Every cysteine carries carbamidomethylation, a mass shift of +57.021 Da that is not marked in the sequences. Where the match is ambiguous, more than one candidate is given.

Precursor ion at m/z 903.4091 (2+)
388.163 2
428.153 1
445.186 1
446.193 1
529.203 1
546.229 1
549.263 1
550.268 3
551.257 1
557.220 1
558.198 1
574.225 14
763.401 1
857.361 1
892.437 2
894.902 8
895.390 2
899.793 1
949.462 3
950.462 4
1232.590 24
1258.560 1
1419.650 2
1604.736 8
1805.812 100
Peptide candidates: {"NSWGEPWGEK(hib)GWMR": "90%"}
PTMs: hydroxyisobutyrylation on K10
Mass error: +2.5 ppm
Intensity explained: 90%
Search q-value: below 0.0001
Source protein: Cathepsin Z (Ctsz, Q9WUU7)
Location: 264-277
Protein's organism: Mus musculus
Neutral mass: 1804.804 Da
What each peak is: 388.163 b3; 428.153 b4-NH3; 445.186 b4; 546.229 a5; 549.263 y4; 574.225 b5; 763.401 y5; 857.361 b7; 892.437 y6; 894.902 parent-NH3^2; 949.462 y7; 1232.590 y9; 1604.736 y12; 1805.812 parent

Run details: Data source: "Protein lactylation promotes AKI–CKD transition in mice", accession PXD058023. The sample was taken from Mus musculus. The sample: material: kidney. The digestion used trypsin. Instrument of acquisition: timsTOF Pro. The peak lists were processed by MaxQuant, which moves fragments of known charge to their 1+ m/z.